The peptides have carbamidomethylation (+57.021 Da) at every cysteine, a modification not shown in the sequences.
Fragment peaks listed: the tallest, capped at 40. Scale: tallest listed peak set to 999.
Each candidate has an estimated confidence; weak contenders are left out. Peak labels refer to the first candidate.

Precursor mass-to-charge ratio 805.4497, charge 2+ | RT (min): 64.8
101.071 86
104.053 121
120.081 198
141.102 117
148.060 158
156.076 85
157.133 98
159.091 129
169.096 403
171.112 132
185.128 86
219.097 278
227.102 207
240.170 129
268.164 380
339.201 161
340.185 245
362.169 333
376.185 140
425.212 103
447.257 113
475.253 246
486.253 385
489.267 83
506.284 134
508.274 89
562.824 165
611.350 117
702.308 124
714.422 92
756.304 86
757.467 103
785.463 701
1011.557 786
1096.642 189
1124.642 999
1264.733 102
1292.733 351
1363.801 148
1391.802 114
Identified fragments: y1 = 148.060, y2 = 219.097, y5 = 486.253, b6 = 714.422, b7 = 785.463, b9 = 1011.557, b9(2+) = 506.284, b10 = 1124.642, b10(2+) = 562.824, b11(2+) = 611.350, b12 = 1292.733, b13 = 1391.802, a7 = 757.467, a10 = 1096.642, a12 = 1264.733, a13 = 1363.801, int(AP-28) = 141.102, int(LA-28) = 157.133, int(AP) = 169.096, int(AV) = 171.112, int(LA) = 185.128, int(PE) = 227.102, int(PAV) = 268.164, int(PAVA) = 339.201, int(PEL) = 340.185, int(PELPA) = 508.274, imm(F) = 120.081
Proposed peptide: IRPSFLAPELPAVAE (very strong, 99%)
Calculated mass: 1608.8875 Da
Mass error: -1.7 ppm
Protein: Trifunctional enzyme subunit beta, mitochondrial (LOC116287320, A0A6P8HB05)
Protein positions: 202-216
Peptide ends: one end was not made by the enzyme

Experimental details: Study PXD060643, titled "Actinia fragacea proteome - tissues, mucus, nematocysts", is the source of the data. Species of origin: Actinia fragacea. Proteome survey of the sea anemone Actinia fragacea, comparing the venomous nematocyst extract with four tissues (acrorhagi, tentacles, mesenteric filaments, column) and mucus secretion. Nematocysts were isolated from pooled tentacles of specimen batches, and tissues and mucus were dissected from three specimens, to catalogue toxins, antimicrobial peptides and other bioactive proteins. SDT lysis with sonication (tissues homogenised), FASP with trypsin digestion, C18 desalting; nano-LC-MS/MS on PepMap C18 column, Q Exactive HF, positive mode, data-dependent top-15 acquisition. Proteins were digested with trypsin. Precursors were fragmented using HCD; instrument: Q Exactive HF.